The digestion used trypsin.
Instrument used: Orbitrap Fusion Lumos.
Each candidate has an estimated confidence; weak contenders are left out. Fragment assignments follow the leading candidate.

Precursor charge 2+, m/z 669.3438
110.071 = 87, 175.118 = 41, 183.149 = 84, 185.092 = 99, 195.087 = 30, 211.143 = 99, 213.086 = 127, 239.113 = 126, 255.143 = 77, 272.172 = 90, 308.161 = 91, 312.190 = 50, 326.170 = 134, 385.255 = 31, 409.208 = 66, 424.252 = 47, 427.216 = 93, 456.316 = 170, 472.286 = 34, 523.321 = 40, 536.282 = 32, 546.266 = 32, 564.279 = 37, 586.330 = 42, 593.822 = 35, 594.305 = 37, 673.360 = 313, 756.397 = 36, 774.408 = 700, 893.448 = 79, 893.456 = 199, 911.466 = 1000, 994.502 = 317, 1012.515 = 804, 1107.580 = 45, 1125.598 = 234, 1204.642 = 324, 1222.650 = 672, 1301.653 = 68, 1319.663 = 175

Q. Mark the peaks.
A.
ion	m/z
y1 +R	175.118
y2 +P	272.172
y3 +L	385.255
y4 +S	472.286
y5 +N	586.330
y6 +S	673.360
y7 +T	774.408
y8 +H	911.466
y9 +T	1012.515
y10 +L	1125.598
y11 +P	1222.650
b2 +DP	213.086
b3 +L	326.170
b4 +T	427.216
b5 +H	564.279
y2-NH3	255.143
y7-H2O	756.397
y8-H2O	893.456
y9-H2O	994.502
y10-H2O	1107.580
y11-H2O	1204.642
b3-H2O	308.161
b4-H2O	409.208
b5-H2O	546.266
a2	185.092
a5	536.282
internal PL-CO	183.149
internal PL	211.143
internal TH	239.113
internal PLT	312.190
imm. H	110.071

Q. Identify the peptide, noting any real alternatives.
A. DPLTHTSNSLPR [high, 99%]

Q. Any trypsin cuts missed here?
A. None were missed.

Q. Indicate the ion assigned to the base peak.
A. Ion y8 is the peak at m/z 911.466: the last 8 residues (HTSNSLPR), charge 1+.

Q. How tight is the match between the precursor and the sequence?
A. With a calculated m/z of 669.3440, the error comes to -0.4 ppm.

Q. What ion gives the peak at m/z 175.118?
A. The signal at m/z 175.118 is annotated y1: the last residue (R), charge 1+.